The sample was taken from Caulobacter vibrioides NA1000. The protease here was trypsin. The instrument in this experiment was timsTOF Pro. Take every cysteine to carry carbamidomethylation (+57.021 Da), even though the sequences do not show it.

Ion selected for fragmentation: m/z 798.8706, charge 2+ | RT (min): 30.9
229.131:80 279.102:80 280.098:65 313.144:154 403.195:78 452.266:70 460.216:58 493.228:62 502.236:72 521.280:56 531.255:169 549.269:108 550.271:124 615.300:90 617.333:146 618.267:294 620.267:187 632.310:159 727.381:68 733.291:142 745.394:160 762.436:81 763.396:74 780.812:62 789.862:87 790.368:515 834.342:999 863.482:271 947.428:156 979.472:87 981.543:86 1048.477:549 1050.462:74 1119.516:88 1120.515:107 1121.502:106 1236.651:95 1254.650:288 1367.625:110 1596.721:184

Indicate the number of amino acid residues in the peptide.
Length: 14 residues.

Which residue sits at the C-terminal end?
That is arginine (R).

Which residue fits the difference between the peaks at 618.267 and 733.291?
Observed difference: 115.024. Matching residue: aspartate (D). Residue mass: 115.027.

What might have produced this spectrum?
{"TQTFATITDPCDAR": "99%"}

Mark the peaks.
618.267 y5
733.291 y6 +D
834.342 y7 +T
947.428 y8 +I
1048.477 y9 +T
1119.516 y10 +A
1367.625 y12 +TF
549.269 b5
763.396 b7 +TI
979.472 b9 +TD
229.131 y2-NH3
460.216 b4-H2O
531.255 b5-H2O
632.310 b6-H2O
745.394 b7-H2O
789.862 prec-H2O++
790.368 prec-NH3++
1120.515 y10 M+1